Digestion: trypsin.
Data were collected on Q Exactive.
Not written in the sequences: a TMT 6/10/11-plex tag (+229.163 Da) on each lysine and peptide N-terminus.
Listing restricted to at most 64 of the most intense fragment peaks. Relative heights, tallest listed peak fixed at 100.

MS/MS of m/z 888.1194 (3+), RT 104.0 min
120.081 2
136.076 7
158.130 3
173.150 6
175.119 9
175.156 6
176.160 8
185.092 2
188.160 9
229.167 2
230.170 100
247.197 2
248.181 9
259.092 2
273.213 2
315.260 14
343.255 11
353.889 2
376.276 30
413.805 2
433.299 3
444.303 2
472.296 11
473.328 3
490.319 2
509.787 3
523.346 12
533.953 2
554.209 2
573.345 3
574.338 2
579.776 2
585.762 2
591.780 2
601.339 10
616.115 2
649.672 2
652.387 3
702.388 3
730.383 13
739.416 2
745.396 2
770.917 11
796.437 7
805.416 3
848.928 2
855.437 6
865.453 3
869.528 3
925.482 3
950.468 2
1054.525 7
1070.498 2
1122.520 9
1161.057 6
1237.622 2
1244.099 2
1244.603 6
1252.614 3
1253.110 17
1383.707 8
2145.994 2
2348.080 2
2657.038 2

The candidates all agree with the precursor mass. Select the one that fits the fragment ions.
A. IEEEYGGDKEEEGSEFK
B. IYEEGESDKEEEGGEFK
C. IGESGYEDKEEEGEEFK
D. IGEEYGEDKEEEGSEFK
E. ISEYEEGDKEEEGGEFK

The peptide is IEEEYGGDKEEEGSEFK (A).

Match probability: 99%
Explained peaks: y1 (376.276) | y2 (523.346) | y3 (652.387) | y4 (739.416) | y5 (796.437) | y6 (925.482) | y7 (1054.525) | y9^2 (770.917) | b1 (343.255) | b2 (472.296) | b3 (601.339) | b4 (730.383) | b6 (950.468) | b8 (1122.520) | b15^2 (1070.498) | a1 (315.260) | a2 (444.303) | a3 (573.345) | a4 (702.388) | internal KEEE (745.396) | imm. F (120.081) | imm. Y (136.076) | cleaved tag (230.170)